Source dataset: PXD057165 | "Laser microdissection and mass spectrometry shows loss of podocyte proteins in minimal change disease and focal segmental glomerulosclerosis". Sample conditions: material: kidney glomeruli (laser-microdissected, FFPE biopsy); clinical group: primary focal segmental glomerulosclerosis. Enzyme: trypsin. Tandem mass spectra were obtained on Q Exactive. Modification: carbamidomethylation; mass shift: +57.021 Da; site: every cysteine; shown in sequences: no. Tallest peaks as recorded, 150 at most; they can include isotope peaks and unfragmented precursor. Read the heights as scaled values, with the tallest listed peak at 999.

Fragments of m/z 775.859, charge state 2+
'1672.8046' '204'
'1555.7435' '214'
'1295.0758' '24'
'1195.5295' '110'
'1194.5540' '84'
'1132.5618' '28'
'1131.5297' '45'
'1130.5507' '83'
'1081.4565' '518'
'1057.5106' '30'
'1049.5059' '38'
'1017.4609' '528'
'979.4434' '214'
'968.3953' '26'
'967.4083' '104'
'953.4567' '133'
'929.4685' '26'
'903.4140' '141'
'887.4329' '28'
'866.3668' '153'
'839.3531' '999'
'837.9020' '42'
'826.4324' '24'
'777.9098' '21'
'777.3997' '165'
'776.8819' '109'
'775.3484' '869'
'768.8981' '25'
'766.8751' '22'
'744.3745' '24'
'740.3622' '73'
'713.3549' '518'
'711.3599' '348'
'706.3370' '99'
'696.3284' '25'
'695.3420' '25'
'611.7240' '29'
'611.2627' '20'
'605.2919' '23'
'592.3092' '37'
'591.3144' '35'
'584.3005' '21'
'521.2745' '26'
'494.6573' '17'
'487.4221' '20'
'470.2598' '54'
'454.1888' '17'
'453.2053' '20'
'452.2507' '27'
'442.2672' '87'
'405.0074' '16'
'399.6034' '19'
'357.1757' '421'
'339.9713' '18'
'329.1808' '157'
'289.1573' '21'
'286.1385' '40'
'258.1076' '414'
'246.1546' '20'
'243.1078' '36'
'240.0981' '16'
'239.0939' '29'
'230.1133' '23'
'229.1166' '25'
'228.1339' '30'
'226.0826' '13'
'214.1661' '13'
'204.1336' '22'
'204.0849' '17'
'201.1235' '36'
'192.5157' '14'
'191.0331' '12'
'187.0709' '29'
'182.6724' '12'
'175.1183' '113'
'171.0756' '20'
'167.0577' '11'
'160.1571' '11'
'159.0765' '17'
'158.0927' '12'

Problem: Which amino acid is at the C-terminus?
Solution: Arginine, i.e. R.

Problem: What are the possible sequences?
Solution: AGEVINQPMM(ox)M(ox)AAR (0.90)

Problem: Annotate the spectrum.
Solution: 175.12 = y1 | 246.15 = y2 | 611.26 = y5 | 839.35 = y7 | 967.41 = y8 | 1081.46 = y9 | 258.11 = b3 | 357.18 = b4 | 470.26 = b5 | 584.30 = b6 | 158.09 = y1-NH3 | 903.41 = y8-CH4SO | 1017.46 = y9-CH4SO | 452.25 = b5-H2O | 230.11 = a3 | 329.18 = a4 | 442.27 = a5 | 159.08 = GE-CO internal | 187.07 = GE internal | 201.12 = EV-CO internal | 228.13 = IN internal | 229.12 = EV internal | 243.11 = NQ internal | 286.14 = GEV internal

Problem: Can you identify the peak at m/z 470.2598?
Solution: m/z: 470.2598 | Ion: b5 | Description: the first 5 residues (AGEVI), charge 1+

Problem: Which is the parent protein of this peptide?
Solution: Vinculin (VCL, P18206), residues 890 to 903.

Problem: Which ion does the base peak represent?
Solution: At m/z 839.3531 the ion is y7, which denotes the last 7 residues (PMMMAAR), charge 1+.